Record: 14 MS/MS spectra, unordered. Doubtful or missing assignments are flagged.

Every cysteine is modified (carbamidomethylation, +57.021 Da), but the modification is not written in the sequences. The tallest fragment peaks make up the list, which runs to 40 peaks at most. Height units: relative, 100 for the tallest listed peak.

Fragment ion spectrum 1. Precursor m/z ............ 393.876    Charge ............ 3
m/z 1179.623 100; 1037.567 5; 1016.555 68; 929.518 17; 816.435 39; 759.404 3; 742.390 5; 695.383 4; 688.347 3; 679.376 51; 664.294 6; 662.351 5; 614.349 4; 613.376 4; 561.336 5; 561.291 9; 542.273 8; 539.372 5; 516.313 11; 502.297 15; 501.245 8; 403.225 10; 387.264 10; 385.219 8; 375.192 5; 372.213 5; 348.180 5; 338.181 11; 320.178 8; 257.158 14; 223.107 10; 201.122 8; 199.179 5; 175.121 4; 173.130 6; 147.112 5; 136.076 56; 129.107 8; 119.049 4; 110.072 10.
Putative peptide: YSIHYIQQK (almost certain)
Matched intensity: 58%
Annotation:
m/z 147.112: y1
m/z 403.225: y3
m/z 516.313: y4
m/z 679.376: y5
m/z 816.435: y6
m/z 929.518: y7
m/z 1016.555: y8
m/z 501.245: b4
m/z 385.219: y3-H2O
m/z 662.351: y5-NH3
m/z 223.107: a2
m/z 173.130: internal SI-CO
m/z 201.122: internal SI
m/z 338.181: internal SIH
m/z 542.273: internal HYIQ
m/z 110.072: imm H
m/z 136.076: imm Y

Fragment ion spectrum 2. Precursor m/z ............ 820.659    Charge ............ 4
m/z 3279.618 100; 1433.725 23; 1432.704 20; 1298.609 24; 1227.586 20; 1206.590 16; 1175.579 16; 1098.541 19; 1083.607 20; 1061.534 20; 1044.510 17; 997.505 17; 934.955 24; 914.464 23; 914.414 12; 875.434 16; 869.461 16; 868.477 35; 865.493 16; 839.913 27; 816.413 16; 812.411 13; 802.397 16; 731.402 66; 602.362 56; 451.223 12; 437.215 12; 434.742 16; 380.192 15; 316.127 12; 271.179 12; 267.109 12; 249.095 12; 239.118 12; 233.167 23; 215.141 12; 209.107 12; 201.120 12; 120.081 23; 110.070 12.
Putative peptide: FLEERKEELEEVAHELAETEHENTVLR (highly likely)
Matched intensity: 70%
Annotation:
m/z 602.362: y5
m/z 731.402: y6
m/z 868.477: y7
m/z 434.742: y7++
m/z 997.505: y8
m/z 1098.541: y9
m/z 1227.586: y10
m/z 1298.609: y11
m/z 1061.534: b8
m/z 1432.704: b11
m/z 934.955: b15++
m/z 1206.590: b20++
m/z 271.179: y2-NH3
m/z 914.464: b7-H2O
m/z 1044.510: b8-NH3
m/z 233.167: a2
m/z 816.413: parent-NH3++++
m/z 3279.618: parent
m/z 267.109: internal HE
m/z 380.192: internal HEL
m/z 437.215: internal EVAH
m/z 110.070: imm H
m/z 120.081: imm F

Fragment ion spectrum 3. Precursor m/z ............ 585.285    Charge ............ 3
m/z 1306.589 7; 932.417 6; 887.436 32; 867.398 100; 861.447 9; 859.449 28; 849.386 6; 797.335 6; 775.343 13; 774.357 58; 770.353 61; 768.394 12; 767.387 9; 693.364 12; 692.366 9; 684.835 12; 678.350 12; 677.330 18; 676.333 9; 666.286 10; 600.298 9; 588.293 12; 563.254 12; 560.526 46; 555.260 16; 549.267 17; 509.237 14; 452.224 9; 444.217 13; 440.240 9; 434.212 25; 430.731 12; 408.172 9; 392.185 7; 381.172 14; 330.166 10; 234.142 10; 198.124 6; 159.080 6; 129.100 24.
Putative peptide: DAGRYPNLPSQDQHR (highly likely)
Matched intensity: 49%
Annotation:
m/z 440.240: y3
m/z 555.260: y4
m/z 770.353: y6
m/z 867.398: y7
m/z 434.212: y7++
m/z 563.254: b5
m/z 774.357: b7
m/z 887.436: b8
m/z 444.217: b8++
m/z 600.298: b11++
m/z 666.286: y5-NH3
m/z 849.386: y7-H2O

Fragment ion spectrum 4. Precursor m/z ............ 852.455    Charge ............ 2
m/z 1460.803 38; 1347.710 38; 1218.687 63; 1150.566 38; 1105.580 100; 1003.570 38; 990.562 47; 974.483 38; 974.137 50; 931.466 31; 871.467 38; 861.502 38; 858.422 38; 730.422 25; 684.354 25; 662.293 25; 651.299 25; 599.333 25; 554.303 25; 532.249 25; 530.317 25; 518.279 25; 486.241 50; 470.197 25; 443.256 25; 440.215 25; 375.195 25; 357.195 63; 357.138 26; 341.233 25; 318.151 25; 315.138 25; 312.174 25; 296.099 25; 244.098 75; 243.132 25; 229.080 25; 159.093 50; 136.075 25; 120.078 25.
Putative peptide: WGLEIDEALFLAGAAK (highly likely)
Matched intensity: 32%
Annotation:
m/z 990.562: y10
m/z 1105.580: y11
m/z 1218.687: y12
m/z 1347.710: y13
m/z 1460.803: y14
m/z 357.195: b3
m/z 486.241: b4
m/z 159.093: imm W

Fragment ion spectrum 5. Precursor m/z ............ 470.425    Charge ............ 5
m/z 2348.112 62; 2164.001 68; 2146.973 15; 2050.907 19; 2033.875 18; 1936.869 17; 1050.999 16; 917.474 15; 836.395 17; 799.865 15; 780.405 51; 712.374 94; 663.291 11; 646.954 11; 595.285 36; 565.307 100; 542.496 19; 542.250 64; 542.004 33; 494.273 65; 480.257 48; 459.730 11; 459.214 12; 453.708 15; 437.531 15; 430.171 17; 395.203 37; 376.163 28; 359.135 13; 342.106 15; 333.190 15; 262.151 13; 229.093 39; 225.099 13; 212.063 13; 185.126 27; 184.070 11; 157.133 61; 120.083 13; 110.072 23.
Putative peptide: ALLNNSHYYHM(ox)AHGKDFASR (almost certain)
Matched intensity: 44%
Annotation:
m/z 262.151: y2
m/z 333.190: y3
m/z 480.257: y4
m/z 595.285: y5
m/z 780.405: y7
m/z 917.474: y8
m/z 799.865: y13++
m/z 1936.869: y16
m/z 2050.907: y17
m/z 2164.001: y18
m/z 185.126: b2
m/z 2033.875: y17-NH3
m/z 2146.973: y18-NH3
m/z 157.133: a2
m/z 2348.112: parent
m/z 110.072: imm H
m/z 120.083: imm F

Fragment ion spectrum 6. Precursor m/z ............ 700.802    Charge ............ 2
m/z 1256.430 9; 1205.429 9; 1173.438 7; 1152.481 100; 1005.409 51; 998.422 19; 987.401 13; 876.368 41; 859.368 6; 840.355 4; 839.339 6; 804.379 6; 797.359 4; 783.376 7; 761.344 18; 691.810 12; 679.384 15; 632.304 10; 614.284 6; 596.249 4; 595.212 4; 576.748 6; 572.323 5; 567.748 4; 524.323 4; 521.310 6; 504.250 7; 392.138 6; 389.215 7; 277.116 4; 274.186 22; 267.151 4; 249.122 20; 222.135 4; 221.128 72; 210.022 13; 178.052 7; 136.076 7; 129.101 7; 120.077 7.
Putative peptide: TFFEDEQDDVR (almost certain)
Matched intensity: 69%
Annotation:
m/z 274.186: y2
m/z 389.215: y3
m/z 504.250: y4
m/z 632.304: y5
m/z 761.344: y6
m/z 876.368: y7
m/z 1005.409: y8
m/z 1152.481: y9
m/z 576.748: y9++
m/z 249.122: b2
m/z 614.284: y5-H2O
m/z 987.401: y8-H2O
m/z 567.748: y9-H2O++
m/z 221.128: a2
m/z 691.810: parent-H2O++
m/z 277.116: internal FE

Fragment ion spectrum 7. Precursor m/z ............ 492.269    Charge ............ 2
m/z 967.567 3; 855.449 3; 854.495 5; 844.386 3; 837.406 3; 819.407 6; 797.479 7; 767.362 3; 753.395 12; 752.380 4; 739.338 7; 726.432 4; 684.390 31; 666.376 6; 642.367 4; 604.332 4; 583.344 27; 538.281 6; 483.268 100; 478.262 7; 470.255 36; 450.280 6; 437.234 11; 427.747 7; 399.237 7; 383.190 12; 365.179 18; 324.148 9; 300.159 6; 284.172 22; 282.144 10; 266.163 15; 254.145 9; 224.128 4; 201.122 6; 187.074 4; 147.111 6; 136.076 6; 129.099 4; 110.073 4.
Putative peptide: EGLTLWHK (almost certain)
Matched intensity: 75%
Annotation:
m/z 147.111: y1
m/z 284.172: y2
m/z 470.255: y3
m/z 583.344: y4
m/z 684.390: y5
m/z 797.479: y6
m/z 399.237: y6++
m/z 854.495: y7
m/z 427.747: y7++
m/z 187.074: b2
m/z 300.159: b3
m/z 266.163: y2-H2O
m/z 666.376: y5-H2O
m/z 282.144: b3-H2O
m/z 383.190: b4-H2O
m/z 819.407: b7-H2O
m/z 483.268: parent-H2O++
m/z 324.148: internal WH
m/z 437.234: internal LWH
m/z 538.281: internal TLWH
m/z 110.073: imm H

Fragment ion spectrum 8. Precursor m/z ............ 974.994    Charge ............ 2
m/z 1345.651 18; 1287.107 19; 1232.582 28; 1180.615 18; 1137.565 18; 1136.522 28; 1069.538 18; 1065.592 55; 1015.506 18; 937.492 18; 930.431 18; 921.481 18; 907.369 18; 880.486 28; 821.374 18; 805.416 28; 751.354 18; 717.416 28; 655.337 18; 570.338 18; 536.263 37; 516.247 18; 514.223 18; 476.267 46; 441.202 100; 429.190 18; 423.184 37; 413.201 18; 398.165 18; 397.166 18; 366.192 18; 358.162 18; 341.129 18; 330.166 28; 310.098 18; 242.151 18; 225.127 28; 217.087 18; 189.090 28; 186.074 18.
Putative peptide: (pyro)-QLDTLTNDKGYLQSELK (almost certain)
Matched intensity: 57%
Annotation:
m/z 476.267: y4
m/z 717.416: y6
m/z 880.486: y7
m/z 937.492: y8
m/z 1065.592: y9
m/z 1180.615: y10
m/z 805.416: y14++
m/z 225.127: b2
m/z 441.202: b4
m/z 655.337: b6
m/z 1232.582: b11
m/z 1345.651: b12
m/z 423.184: b4-H2O
m/z 536.263: b5-H2O
m/z 751.354: b7-H2O
m/z 413.201: a4
m/z 242.151: internal LQ
m/z 330.166: internal LDT

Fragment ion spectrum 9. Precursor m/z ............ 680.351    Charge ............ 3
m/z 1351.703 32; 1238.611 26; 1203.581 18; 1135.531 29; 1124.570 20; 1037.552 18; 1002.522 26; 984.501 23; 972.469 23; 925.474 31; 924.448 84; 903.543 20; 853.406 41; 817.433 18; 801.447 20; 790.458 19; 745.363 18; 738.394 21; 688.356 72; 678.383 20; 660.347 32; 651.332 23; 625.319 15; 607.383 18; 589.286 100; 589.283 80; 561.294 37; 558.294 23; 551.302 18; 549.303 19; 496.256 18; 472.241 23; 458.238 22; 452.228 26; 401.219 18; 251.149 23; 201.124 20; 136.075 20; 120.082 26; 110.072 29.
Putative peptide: HLSNHVINSLADLEAFMK (almost certain)
Matched intensity: 64%
Annotation:
m/z 496.256: y4
m/z 738.394: y6
m/z 853.406: y7
m/z 924.448: y8
m/z 1037.552: y9
m/z 1124.570: y10
m/z 1238.611: y11
m/z 1351.703: y12
m/z 251.149: b2
m/z 452.228: b4
m/z 589.283: b5
m/z 688.356: b6
m/z 801.447: b7
m/z 401.219: b7++
m/z 458.238: b8++
m/z 1002.522: b9
m/z 558.294: b10++
m/z 651.332: b12++
m/z 984.501: b9-H2O
m/z 549.303: b10-H2O++
m/z 561.294: a5
m/z 201.124: internal LS
m/z 110.072: imm H
m/z 120.082: imm F

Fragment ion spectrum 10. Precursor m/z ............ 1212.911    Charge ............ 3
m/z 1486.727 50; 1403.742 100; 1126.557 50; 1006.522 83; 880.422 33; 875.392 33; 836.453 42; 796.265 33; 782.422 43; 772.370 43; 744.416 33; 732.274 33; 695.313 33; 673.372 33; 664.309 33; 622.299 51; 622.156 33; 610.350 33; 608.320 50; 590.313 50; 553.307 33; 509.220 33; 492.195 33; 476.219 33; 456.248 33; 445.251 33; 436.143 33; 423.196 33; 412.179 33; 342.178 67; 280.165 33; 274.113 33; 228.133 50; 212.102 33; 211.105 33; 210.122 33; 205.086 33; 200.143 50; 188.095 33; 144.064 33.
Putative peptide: NLNPSVPNLCQMYCSDLLNPNLKDTIICAMK (about even)
Annotation:
m/z 509.220: y4
m/z 622.299: y5
m/z 836.453: y7
m/z 1403.742: y12
m/z 228.133: b2
m/z 342.178: b3
m/z 492.195: y4-NH3
m/z 1126.557: y19-NH3++
m/z 210.122: b2-H2O
m/z 211.105: b2-NH3
m/z 200.143: a2
m/z 456.248: internal DLLN

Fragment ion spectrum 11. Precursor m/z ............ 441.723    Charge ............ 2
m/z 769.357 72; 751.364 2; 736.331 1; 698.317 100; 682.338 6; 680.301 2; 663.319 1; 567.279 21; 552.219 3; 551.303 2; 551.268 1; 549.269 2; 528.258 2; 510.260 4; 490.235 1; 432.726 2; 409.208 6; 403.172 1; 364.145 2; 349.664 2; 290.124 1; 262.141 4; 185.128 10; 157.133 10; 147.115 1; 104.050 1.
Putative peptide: IAMGTFDK (almost certain)
Matched intensity: 91%
Annotation:
m/z 147.115: y1
m/z 262.141: y2
m/z 409.208: y3
m/z 510.260: y4
m/z 567.279: y5
m/z 698.317: y6
m/z 349.664: y6++
m/z 769.357: y7
m/z 185.128: b2
m/z 736.331: b7
m/z 549.269: y5-H2O
m/z 680.301: y6-H2O
m/z 157.133: a2
m/z 432.726: parent-H2O++

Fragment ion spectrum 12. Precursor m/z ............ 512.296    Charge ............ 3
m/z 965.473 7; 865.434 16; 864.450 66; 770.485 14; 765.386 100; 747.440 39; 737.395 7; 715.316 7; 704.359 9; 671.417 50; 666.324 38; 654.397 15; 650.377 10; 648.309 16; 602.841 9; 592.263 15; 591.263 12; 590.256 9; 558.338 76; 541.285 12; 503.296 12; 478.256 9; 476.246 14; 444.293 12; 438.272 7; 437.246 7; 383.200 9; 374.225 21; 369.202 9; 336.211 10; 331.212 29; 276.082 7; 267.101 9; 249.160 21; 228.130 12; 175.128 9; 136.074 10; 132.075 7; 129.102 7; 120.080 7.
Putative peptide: VVEHSNVVINLVGR (highly likely)
Matched intensity: 60%
Annotation:
m/z 331.212: y3
m/z 444.293: y4
m/z 558.338: y5
m/z 671.417: y6
m/z 336.211: y6++
m/z 770.485: y7
m/z 666.324: b6
m/z 765.386: b7
m/z 383.200: b7++
m/z 864.450: b8
m/z 602.841: b11++
m/z 654.397: y6-NH3
m/z 648.309: b6-H2O
m/z 737.395: a7

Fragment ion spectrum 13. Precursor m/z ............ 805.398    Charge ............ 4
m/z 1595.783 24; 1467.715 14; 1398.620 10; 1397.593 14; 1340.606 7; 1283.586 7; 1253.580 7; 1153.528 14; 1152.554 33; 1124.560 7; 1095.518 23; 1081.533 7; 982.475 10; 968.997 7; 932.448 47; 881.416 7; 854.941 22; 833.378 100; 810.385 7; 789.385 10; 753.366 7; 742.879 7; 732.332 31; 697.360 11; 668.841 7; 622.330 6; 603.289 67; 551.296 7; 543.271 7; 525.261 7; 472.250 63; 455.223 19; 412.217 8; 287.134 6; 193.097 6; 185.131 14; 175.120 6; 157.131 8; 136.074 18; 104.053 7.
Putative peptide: LAASEAATAITHQAMQILGGMGYVTEMPAER (almost certain)
Matched intensity: 83%
Annotation:
m/z 175.120: y1
m/z 603.289: y5
m/z 732.332: y6
m/z 833.378: y7
m/z 932.448: y8
m/z 1095.518: y9
m/z 1152.554: y10
m/z 1283.586: y11
m/z 1340.606: y12
m/z 1397.593: y13
m/z 185.131: b2
m/z 472.250: b5
m/z 543.271: b6
m/z 668.841: b14++
m/z 1467.715: b15
m/z 1595.783: b16
m/z 854.941: b17++
m/z 287.134: y2-NH3
m/z 455.223: y4-NH3
m/z 525.261: b6-H2O
m/z 697.360: b8-H2O
m/z 789.385: b16-H2O++
m/z 157.131: a2
m/z 104.053: imm M
m/z 136.074: imm Y

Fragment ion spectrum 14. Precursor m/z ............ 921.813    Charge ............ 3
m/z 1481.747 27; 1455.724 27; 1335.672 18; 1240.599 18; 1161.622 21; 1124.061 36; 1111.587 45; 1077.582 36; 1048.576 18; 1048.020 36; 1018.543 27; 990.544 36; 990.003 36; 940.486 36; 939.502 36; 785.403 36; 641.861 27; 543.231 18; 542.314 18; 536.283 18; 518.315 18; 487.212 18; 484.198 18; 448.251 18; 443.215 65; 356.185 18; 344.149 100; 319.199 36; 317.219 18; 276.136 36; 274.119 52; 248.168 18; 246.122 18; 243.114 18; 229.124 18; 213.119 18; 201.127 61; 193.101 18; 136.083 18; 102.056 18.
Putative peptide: DIDVVKDPVEEELHKEVEVIEATK (highly likely)
Matched intensity: 38%
Annotation:
m/z 319.199: y3
m/z 641.861: y11++
m/z 990.003: y17++
m/z 1111.587: y19++
m/z 344.149: b3
m/z 443.215: b4
m/z 785.403: b7
m/z 1481.747: b13
m/z 201.127: a2
m/z 102.056: imm E

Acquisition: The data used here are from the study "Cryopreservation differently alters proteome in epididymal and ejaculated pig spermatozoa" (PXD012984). The sample is from Sus scrofa domesticus. Conditions of this sample: material: spermatozoa. The digest was prepared with trypsin. Data were collected on TripleTOF 5600.